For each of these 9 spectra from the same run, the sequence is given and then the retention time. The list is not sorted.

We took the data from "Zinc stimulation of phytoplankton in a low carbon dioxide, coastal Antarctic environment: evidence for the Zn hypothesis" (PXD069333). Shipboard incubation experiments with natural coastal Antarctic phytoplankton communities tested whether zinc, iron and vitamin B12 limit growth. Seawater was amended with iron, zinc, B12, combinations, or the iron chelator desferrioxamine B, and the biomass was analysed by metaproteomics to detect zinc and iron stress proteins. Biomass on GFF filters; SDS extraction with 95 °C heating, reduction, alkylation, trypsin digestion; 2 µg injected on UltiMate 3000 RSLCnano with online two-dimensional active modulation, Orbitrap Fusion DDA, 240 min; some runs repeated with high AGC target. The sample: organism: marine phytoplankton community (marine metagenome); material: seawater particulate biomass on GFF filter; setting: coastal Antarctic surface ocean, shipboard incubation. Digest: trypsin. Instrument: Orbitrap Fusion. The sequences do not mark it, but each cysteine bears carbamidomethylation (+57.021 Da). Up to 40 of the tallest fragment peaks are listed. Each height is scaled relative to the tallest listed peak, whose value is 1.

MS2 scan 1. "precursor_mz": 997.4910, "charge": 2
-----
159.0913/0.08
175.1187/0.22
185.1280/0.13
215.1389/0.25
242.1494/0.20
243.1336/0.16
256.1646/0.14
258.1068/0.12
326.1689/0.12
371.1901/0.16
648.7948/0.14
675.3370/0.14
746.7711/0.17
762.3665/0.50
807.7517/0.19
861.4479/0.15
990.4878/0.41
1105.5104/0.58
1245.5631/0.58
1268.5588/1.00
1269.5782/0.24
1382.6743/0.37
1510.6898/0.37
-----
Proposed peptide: EILQEIYDEVSSGNEIR
Probability: 99%
Annotation:
-----
159.0913/0.08 ?
175.1187/0.22 y1
185.1280/0.13 ?
215.1389/0.25 a2
242.1494/0.20 int(LQ)
243.1336/0.16 b2
256.1646/0.14 ?
258.1068/0.12 int(QE)
326.1689/0.12 ?
371.1901/0.16 int(LQE)
648.7948/0.14 ?
675.3370/0.14 y6
746.7711/0.17 ?
762.3665/0.50 y7
807.7517/0.19 ?
861.4479/0.15 y8
990.4878/0.41 y9
1105.5104/0.58 y10
1245.5631/0.58 ?
1268.5588/1.00 y11
1269.5782/0.24 ?
1382.6743/0.37 ?
1510.6898/0.37 y13
-----
Recorded at 191.3 min

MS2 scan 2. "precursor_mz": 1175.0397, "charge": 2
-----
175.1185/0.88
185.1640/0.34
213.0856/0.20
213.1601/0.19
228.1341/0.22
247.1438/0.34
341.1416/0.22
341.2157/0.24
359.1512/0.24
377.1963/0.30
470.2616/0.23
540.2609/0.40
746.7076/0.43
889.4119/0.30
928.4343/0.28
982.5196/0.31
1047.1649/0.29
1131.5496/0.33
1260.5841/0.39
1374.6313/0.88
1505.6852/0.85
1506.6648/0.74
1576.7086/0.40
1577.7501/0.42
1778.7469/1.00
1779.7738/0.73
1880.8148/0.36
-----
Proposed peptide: LVQETSDAMNELESYVYAMR
Probability: 99%
Annotation:
-----
175.1185/0.88 y1
185.1640/0.34 a2
213.0856/0.20 ?
213.1601/0.19 b2
228.1341/0.22 int(VQ)
247.1438/0.34 ?
341.1416/0.22 ?
341.2157/0.24 b3
359.1512/0.24 ?
377.1963/0.30 y3
470.2616/0.23 b4
540.2609/0.40 y4
746.7076/0.43 ?
889.4119/0.30 y7
928.4343/0.28 ?
982.5196/0.31 ?
1047.1649/0.29 ?
1131.5496/0.33 y9
1260.5841/0.39 y10
1374.6313/0.88 y11
1505.6852/0.85 y12
1506.6648/0.74 ?
1576.7086/0.40 y13
1577.7501/0.42 ?
1778.7469/1.00 y15
1779.7738/0.73 ?
1880.8148/0.36 ?
-----
Recorded at 197.6 min

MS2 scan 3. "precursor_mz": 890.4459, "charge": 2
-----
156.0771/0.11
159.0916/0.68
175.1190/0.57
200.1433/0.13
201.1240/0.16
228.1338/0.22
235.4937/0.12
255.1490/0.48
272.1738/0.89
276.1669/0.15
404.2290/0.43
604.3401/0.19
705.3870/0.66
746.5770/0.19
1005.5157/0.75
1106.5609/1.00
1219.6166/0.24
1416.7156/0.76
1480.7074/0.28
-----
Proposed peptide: WLGGM[Oxidation]LTNWTTVQTR
Probability: 99%
Annotation:
-----
156.0771/0.11 ?
159.0916/0.68 imm W
175.1190/0.57 y1
200.1433/0.13 ?
201.1240/0.16 int(TV)
228.1338/0.22 int(VQ)
235.4937/0.12 ?
255.1490/0.48 ?
272.1738/0.89 a2
276.1669/0.15 y2
404.2290/0.43 y3
604.3401/0.19 y5
705.3870/0.66 y6
746.5770/0.19 ?
1005.5157/0.75 y8
1106.5609/1.00 y9
1219.6166/0.24 ?
1416.7156/0.76 y13-CH4SO
1480.7074/0.28 y13
-----
Recorded at 154.2 min

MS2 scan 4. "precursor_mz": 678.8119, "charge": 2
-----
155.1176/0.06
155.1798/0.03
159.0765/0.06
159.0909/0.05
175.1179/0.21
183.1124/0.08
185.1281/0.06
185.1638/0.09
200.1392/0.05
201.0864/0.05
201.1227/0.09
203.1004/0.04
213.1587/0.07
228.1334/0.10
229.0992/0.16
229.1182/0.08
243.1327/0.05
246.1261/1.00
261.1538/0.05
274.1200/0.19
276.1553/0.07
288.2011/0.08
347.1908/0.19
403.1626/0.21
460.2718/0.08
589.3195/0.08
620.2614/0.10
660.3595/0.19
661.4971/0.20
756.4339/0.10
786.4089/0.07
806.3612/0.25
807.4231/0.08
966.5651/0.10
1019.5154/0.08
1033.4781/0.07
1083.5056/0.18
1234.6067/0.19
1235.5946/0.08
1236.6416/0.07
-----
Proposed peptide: CLEM[Oxidation]FAEIAEK
Probability: 99%
Annotation:
-----
155.1176/0.06 ?
155.1798/0.03 ?
159.0765/0.06 ?
159.0909/0.05 ?
175.1179/0.21 ?
183.1124/0.08 ?
185.1281/0.06 int(IA)
185.1638/0.09 ?
200.1392/0.05 ?
201.0864/0.05 int(AE)
201.1227/0.09 ?
203.1004/0.04 ?
213.1587/0.07 ?
228.1334/0.10 ?
229.0992/0.16 ?
229.1182/0.08 ?
243.1327/0.05 int(LE)
246.1261/1.00 a2
261.1538/0.05 ?
274.1200/0.19 b2
276.1553/0.07 y2
288.2011/0.08 ?
347.1908/0.19 y3
403.1626/0.21 b3
460.2718/0.08 y4
589.3195/0.08 y5
620.2614/0.10 ?
660.3595/0.19 y6
661.4971/0.20 ?
756.4339/0.10 ?
786.4089/0.07 ?
806.3612/0.25 ?
807.4231/0.08 y7
966.5651/0.10 ?
1019.5154/0.08 ?
1033.4781/0.07 ?
1083.5056/0.18 y9
1234.6067/0.19 ?
1235.5946/0.08 ?
1236.6416/0.07 ?
-----
Recorded at 116.1 min

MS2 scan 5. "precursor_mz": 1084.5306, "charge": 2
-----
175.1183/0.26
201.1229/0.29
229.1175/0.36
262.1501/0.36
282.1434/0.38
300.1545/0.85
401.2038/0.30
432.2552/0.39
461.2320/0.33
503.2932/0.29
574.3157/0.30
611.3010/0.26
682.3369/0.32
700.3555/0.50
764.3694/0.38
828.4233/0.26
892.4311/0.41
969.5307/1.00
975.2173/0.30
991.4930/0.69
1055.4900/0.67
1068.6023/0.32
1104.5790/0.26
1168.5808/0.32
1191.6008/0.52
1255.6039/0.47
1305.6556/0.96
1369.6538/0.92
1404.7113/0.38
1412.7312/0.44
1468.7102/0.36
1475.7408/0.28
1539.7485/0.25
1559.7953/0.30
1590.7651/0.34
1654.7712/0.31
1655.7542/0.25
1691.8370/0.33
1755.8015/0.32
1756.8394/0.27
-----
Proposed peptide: EVALTDAVNSLYQNM[Oxidation]AGLSR
Probability: 99%
Annotation:
-----
175.1183/0.26 y1
201.1229/0.29 a2
229.1175/0.36 b2
262.1501/0.36 y2
282.1434/0.38 b3-H2O
300.1545/0.85 b3
401.2038/0.30 int(ALTD)
432.2552/0.39 y4
461.2320/0.33 ?
503.2932/0.29 y5
574.3157/0.30 ?
611.3010/0.26 b6-H2O
682.3369/0.32 b7-H2O
700.3555/0.50 b7
764.3694/0.38 y7
828.4233/0.26 ?
892.4311/0.41 y8
969.5307/1.00 ?
975.2173/0.30 ?
991.4930/0.69 y9-CH4SO
1055.4900/0.67 y9
1068.6023/0.32 ?
1104.5790/0.26 y10-CH4SO
1168.5808/0.32 y10
1191.6008/0.52 y11-CH4SO
1255.6039/0.47 y11
1305.6556/0.96 y12-CH4SO
1369.6538/0.92 y12
1404.7113/0.38 b13
1412.7312/0.44 ?
1468.7102/0.36 y13
1475.7408/0.28 ?
1539.7485/0.25 y14
1559.7953/0.30 ?
1590.7651/0.34 ?
1654.7712/0.31 y15
1655.7542/0.25 ?
1691.8370/0.33 y16-CH4SO
1755.8015/0.32 y16
1756.8394/0.27 ?
-----
Recorded at 153.2 min

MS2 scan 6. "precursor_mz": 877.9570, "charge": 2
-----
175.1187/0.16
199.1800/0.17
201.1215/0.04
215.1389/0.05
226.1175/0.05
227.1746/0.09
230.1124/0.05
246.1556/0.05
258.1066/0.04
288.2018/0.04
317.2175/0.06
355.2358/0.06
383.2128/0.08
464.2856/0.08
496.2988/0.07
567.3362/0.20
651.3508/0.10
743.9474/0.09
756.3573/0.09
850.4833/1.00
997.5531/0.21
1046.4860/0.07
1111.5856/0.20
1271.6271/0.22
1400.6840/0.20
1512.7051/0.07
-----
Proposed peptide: LLQECNFPSVAIHAR
Probability: 99%
Annotation:
-----
175.1187/0.16 y1
199.1800/0.17 a2
201.1215/0.04 ?
215.1389/0.05 ?
226.1175/0.05 ?
227.1746/0.09 b2
230.1124/0.05 int(QE-CO)
246.1556/0.05 y2
258.1066/0.04 int(QE)
288.2018/0.04 ?
317.2175/0.06 ?
355.2358/0.06 b3
383.2128/0.08 y3
464.2856/0.08 ?
496.2988/0.07 y4
567.3362/0.20 y5
651.3508/0.10 ?
743.9474/0.09 ?
756.3573/0.09 y13-NH3^2
850.4833/1.00 y8
997.5531/0.21 y9
1046.4860/0.07 ?
1111.5856/0.20 y10
1271.6271/0.22 y11
1400.6840/0.20 y12
1512.7051/0.07 ?
-----
Recorded at 110.4 min

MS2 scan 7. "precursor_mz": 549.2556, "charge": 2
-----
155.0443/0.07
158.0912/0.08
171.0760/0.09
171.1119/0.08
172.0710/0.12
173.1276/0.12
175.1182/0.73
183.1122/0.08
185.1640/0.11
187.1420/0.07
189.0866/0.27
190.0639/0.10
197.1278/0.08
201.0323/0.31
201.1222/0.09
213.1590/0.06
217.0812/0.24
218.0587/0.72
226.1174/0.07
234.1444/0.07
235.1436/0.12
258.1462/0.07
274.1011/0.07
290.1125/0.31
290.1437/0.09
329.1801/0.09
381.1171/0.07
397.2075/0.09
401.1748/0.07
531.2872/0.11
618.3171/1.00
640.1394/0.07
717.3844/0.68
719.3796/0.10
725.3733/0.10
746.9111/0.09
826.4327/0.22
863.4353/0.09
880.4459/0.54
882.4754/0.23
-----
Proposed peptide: GCYVSIQDR
Probability: 99%
Annotation:
-----
155.0443/0.07 ?
158.0912/0.08 y1-NH3
171.0760/0.09 ?
171.1119/0.08 ?
172.0710/0.12 ?
173.1276/0.12 int(SI-CO)
175.1182/0.73 y1
183.1122/0.08 int(SI-H2O)
185.1640/0.11 ?
187.1420/0.07 ?
189.0866/0.27 ?
190.0639/0.10 a2
197.1278/0.08 ?
201.0323/0.31 ?
201.1222/0.09 int(SI)
213.1590/0.06 ?
217.0812/0.24 ?
218.0587/0.72 b2
226.1174/0.07 ?
234.1444/0.07 ?
235.1436/0.12 ?
258.1462/0.07 ?
274.1011/0.07 ?
290.1125/0.31 ?
290.1437/0.09 y2
329.1801/0.09 int(SIQ)
381.1171/0.07 b3
397.2075/0.09 ?
401.1748/0.07 y3-NH3
531.2872/0.11 y4
618.3171/1.00 y5
640.1394/0.07 ?
717.3844/0.68 y6
719.3796/0.10 ?
725.3733/0.10 ?
746.9111/0.09 ?
826.4327/0.22 ?
863.4353/0.09 ?
880.4459/0.54 y7
882.4754/0.23 ?
-----
Recorded at 54.2 min

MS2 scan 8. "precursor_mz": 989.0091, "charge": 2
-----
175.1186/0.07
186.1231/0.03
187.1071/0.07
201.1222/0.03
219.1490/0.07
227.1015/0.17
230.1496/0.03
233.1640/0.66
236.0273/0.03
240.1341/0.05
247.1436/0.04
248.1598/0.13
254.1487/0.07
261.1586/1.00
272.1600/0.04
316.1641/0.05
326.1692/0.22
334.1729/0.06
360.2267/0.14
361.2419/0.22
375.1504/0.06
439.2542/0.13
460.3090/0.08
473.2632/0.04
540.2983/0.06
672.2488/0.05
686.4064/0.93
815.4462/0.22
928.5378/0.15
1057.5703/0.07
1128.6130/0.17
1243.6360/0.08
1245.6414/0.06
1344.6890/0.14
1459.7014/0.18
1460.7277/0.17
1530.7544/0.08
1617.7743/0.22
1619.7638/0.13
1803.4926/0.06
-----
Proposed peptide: IFVSADTDAELEPEVLTK
Probability: 99%
Annotation:
-----
175.1186/0.07 ?
186.1231/0.03 ?
187.1071/0.07 int(VS)
201.1222/0.03 ?
219.1490/0.07 int(FV-CO)
227.1015/0.17 int(EP)
230.1496/0.03 y2-H2O
233.1640/0.66 a2
236.0273/0.03 ?
240.1341/0.05 ?
247.1436/0.04 int(FV)
248.1598/0.13 y2
254.1487/0.07 ?
261.1586/1.00 b2
272.1600/0.04 ?
316.1641/0.05 int(FVS-H2O)
326.1692/0.22 int(PEV)
334.1729/0.06 int(FVS)
360.2267/0.14 b3
361.2419/0.22 y3
375.1504/0.06 int(SADT)
439.2542/0.13 int(PEVL)
460.3090/0.08 y4
473.2632/0.04 ?
540.2983/0.06 int(PEVLT)
672.2488/0.05 ?
686.4064/0.93 y6
815.4462/0.22 y7
928.5378/0.15 y8
1057.5703/0.07 y9
1128.6130/0.17 y10
1243.6360/0.08 y11
1245.6414/0.06 ?
1344.6890/0.14 y12
1459.7014/0.18 y13
1460.7277/0.17 ?
1530.7544/0.08 y14
1617.7743/0.22 y15
1619.7638/0.13 ?
1803.4926/0.06 ?
-----
Recorded at 141.0 min

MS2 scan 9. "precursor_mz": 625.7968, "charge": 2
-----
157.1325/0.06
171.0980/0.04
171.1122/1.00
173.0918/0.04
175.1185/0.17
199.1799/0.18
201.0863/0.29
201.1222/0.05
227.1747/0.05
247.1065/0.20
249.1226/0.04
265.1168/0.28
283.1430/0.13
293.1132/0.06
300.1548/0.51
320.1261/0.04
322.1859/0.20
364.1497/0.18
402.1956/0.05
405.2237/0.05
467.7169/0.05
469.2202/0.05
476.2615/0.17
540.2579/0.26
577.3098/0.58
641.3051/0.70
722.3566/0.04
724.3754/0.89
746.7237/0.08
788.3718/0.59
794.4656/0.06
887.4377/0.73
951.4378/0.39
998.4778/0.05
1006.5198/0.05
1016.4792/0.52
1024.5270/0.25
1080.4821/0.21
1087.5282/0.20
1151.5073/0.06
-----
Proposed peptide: VAEYFTAM[Oxidation]FR
Probability: 99%
Annotation:
-----
157.1325/0.06 ?
171.0980/0.04 ?
171.1122/1.00 b2
173.0918/0.04 int(TA)
175.1185/0.17 y1
199.1799/0.18 ?
201.0863/0.29 int(AE)
201.1222/0.05 ?
227.1747/0.05 ?
247.1065/0.20 ?
249.1226/0.04 int(FT)
265.1168/0.28 int(EY-CO)
283.1430/0.13 ?
293.1132/0.06 int(EY)
300.1548/0.51 b3
320.1261/0.04 int(TAM[Oxidation])
322.1859/0.20 y2
364.1497/0.18 int(AEY)
402.1956/0.05 ?
405.2237/0.05 y3-CH4SO
467.7169/0.05 ?
469.2202/0.05 y3
476.2615/0.17 y4-CH4SO
540.2579/0.26 y4
577.3098/0.58 y5-CH4SO
641.3051/0.70 y5
722.3566/0.04 ?
724.3754/0.89 y6-CH4SO
746.7237/0.08 ?
788.3718/0.59 y6
794.4656/0.06 ?
887.4377/0.73 y7-CH4SO
951.4378/0.39 y7
998.4778/0.05 ?
1006.5198/0.05 ?
1016.4792/0.52 y8-CH4SO
1024.5270/0.25 ?
1080.4821/0.21 y8
1087.5282/0.20 ?
1151.5073/0.06 y9
-----
Recorded at 115.3 min